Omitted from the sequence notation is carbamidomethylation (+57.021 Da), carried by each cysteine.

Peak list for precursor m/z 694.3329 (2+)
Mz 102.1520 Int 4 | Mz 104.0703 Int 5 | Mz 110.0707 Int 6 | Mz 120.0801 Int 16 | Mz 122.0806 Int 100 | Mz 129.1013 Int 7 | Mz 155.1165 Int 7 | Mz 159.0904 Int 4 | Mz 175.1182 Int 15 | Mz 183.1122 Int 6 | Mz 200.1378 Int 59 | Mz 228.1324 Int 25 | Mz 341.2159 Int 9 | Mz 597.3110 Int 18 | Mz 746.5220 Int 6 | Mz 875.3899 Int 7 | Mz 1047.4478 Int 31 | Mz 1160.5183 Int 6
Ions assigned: 175.1182 = y1 +R; 597.3110 = y5; 875.3899 = y7 +YD; 1047.4478 = y9 +GD; 1160.5183 = y10 +I; 228.1324 = b2 +NL; 341.2159 = b3 +I; 200.1378 = a2; 120.0801 = imm. F
Top candidate: NLIGDYDGAFFR (90%)
Chemical formula: C64H90N16O19
Precursor error: -4.0 ppm
Share of listed intensity explained: 56%
Observed mass: 1386.651 Da
Residues the ladder does not order: N1-L2, G4-D5, Y6-D7, G8-F11

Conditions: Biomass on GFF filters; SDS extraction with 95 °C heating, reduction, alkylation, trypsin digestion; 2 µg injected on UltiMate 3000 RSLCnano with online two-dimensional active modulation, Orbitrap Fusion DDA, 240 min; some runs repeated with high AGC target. Experimental condition: organism: marine phytoplankton community (marine metagenome); material: seawater particulate biomass on GFF filter; setting: coastal Antarctic surface ocean, shipboard incubation; treatment: iron + zinc. The proteins underwent trypsin digestion. The mass spectrometer used for acquisition was Orbitrap Fusion.